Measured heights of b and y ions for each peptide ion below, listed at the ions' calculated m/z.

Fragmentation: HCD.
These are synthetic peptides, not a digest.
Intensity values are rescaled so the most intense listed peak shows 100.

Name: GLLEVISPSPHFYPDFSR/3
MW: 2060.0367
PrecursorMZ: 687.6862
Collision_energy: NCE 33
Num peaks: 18
171.11 56 b2
175.12 37 y1
284.20 41 b3
409.22 45 y3
413.24 28 b4
534.75 38 y8^2
583.27 82 y9^2
621.30 38 y5
675.32 82 y11^2
718.83 100 y12^2
775.38 57 y13^2
784.36 50 y6
824.91 56 y14^2
889.43 41 y15^2
931.43 33 y7
1165.54 21 y9
1349.63 23 y11
1436.66 15 y12

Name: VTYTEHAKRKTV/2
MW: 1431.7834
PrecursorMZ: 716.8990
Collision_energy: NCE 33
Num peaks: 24
110.07 4 immonium H
201.12 17 b2
219.13 3 y2
347.23 8 y3
420.26 16 y7^2
465.23 6 b4
484.79 9 y8^2
503.33 18 y4
535.31 28 y9^2
543.79 3 b9^2
607.84 37 b10^2
616.84 56 y10^2
631.42 16 y5
658.36 28 b11^2
667.36 100 y11^2
702.46 33 y6
731.34 10 b6
802.37 6 b7
839.52 52 y7
930.47 5 b8
968.56 25 y8
1069.61 24 y9
1086.57 7 b9
1232.67 15 y10

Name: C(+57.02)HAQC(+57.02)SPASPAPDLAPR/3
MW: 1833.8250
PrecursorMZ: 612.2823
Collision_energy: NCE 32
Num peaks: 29
175.12 11 y1
272.17 29 y2
298.10 18 b2
334.69 58 y6^2
343.21 8 y3
369.13 10 b3
370.21 5 y7^2
372.63 8 b6^2
418.73 10 y8^2
421.16 7 b7^2
456.29 40 y4
456.68 6 b8^2
462.25 8 y9^2
497.19 14 b4
500.19 4 b9^2
548.72 3 b10^2
571.32 15 y5
584.24 4 b11^2
657.22 9 b5
668.37 100 y6
739.41 24 y7
744.26 40 b6
836.46 83 y8
912.35 15 b8
923.49 21 y9
994.53 7 y10
999.38 13 b9
1091.58 8 y11
1167.47 6 b11

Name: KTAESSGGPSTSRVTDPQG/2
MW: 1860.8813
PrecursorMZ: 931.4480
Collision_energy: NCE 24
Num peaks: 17
301.15 100 y3
416.18 4 y4
430.23 5 b4
517.26 4 b5
661.32 4 b7
718.34 5 b8
781.38 85 b16^2
829.90 4 b17^2
859.43 3 y8
867.40 12 y18^2
893.93 20 b18^2
1144.56 3 y11
1258.60 4 y13
1345.67 4 b14
1432.67 4 y15
1561.71 16 y16
1561.75 16 b16

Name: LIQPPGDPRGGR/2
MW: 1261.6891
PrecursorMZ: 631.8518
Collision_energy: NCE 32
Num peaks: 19
175.12 3 y1
227.18 10 b2
232.14 1 y2
289.16 3 y3
355.23 9 b3
406.21 3 y8^2
452.29 2 b4
454.74 56 y9^2
518.77 15 y10^2
542.32 100 y5
575.31 5 y11^2
657.34 1 y6
714.36 1 y7
721.39 9 b7
811.42 9 y8
908.47 29 y9
974.54 1 b9
1036.53 2 y10
1088.58 1 b11

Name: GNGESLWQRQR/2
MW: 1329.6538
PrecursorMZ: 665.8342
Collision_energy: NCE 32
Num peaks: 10
172.07 22 b2
175.12 90 y1
229.09 18 b3
303.18 17 y2
443.75 16 y6^2
487.27 100 y7^2
580.30 22 y9^2
637.32 21 y10^2
1028.49 19 b9
1156.55 29 b10

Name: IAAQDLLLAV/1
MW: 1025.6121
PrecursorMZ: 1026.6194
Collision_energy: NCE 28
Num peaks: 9
185.13 5 b2
256.17 4 b3
302.21 1 y3
384.22 11 b4
499.25 56 b5
612.34 100 b6
725.42 89 b7
838.50 25 b8
909.54 10 b9

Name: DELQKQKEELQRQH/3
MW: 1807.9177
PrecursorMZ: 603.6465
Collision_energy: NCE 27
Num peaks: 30
156.08 33 y1
245.08 40 b2
284.14 1 y2
284.65 1 y4^2
341.19 5 y5^2
358.16 10 b3
405.71 7 y6^2
435.74 1 b7^2
440.24 7 y3
470.24 8 y7^2
486.22 3 b4
500.26 9 b8^2
534.28 7 y8^2
564.78 9 b9^2
568.30 18 y4
598.31 100 y9^2
614.31 2 b5
621.32 5 b10^2
662.36 36 y10^2
681.38 10 y5
685.35 3 b11^2
726.39 31 y11^2
742.37 4 b6
763.40 7 b12^2
782.93 29 y12^2
810.42 9 y6
827.43 27 b13^2
870.47 1 b7
939.46 6 y7
1128.55 2 b9

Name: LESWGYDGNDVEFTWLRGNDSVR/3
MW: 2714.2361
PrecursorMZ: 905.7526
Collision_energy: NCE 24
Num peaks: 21
175.12 2 y1
243.13 30 b2
330.17 21 b3
361.22 6 y3
516.25 3 b4
551.79 2 y9^2
573.27 3 b5
602.32 3 y10^2
675.85 6 y11^2
736.33 2 b6
740.37 7 y12^2
789.90 9 y13^2
847.42 9 y14^2
904.44 7 y15^2
932.95 43 y16^2
990.46 57 y17^2
1072.00 29 y18^2
1100.51 100 y19^2
1193.55 15 y20^2
1237.06 33 y21^2
1301.58 3 y22^2

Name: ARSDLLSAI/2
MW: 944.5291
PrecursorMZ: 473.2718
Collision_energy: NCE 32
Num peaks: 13
132.10 96 y1
203.14 51 y2
228.15 3 b2
290.17 6 y3
315.18 2 b3
328.69 2 b6^2
372.21 6 b7^2
407.72 1 b8^2
430.20 56 b4
543.29 100 b5
656.37 74 b6
743.40 83 b7
814.44 66 b8

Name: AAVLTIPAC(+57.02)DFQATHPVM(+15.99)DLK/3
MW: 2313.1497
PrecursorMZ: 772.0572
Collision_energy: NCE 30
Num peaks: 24
143.08 6 b2
147.11 5 y1
242.15 32 b3
260.20 13 y2
355.23 8 b4
375.22 2 y3
456.28 11 b5
522.26 3 y4
569.37 2 b6
651.83 1 y11^2
709.34 2 y12^2
718.38 19 y6
789.36 7 y13^2
824.88 5 y14^2
855.44 8 y7
873.40 100 y15^2
929.94 10 y16^2
956.49 6 y8
980.47 6 y17^2
1027.52 5 y9
1037.01 3 y18^2
1155.58 3 y10
1302.65 3 y11
1417.68 2 y12

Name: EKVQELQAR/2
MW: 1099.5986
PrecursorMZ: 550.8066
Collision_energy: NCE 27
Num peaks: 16
175.12 6 y1
246.16 10 y2
258.14 15 b2
357.21 37 b3
372.70 2 y6^2
374.21 15 y3
422.24 5 y7^2
485.27 5 b4
486.29 28 y8^2
487.30 24 y4
614.31 3 b5
616.34 40 y5
744.40 88 y6
843.47 100 y7
855.46 1 b7
926.49 1 b8

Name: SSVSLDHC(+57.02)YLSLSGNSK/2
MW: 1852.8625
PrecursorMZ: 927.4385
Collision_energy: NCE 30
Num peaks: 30
147.11 32 y1
175.07 18 b2
234.14 65 y2
274.14 19 b3
348.19 25 y3
361.17 30 b4
405.21 60 y4
492.24 100 y5
589.28 12 b6
605.33 36 y6
633.30 39 y11^2
690.81 17 y12^2
692.36 79 y7
726.34 36 b7
747.36 17 y13^2
790.87 42 y14^2
805.44 32 y8
840.41 13 y15^2
886.37 36 b8
968.50 45 y9
1049.44 40 b9
1128.54 60 y10
1162.52 43 b10
1249.55 22 b11
1265.59 43 y11
1362.64 15 b12
1380.62 40 y12
1449.67 4 b13
1493.71 10 y13
1580.74 10 y14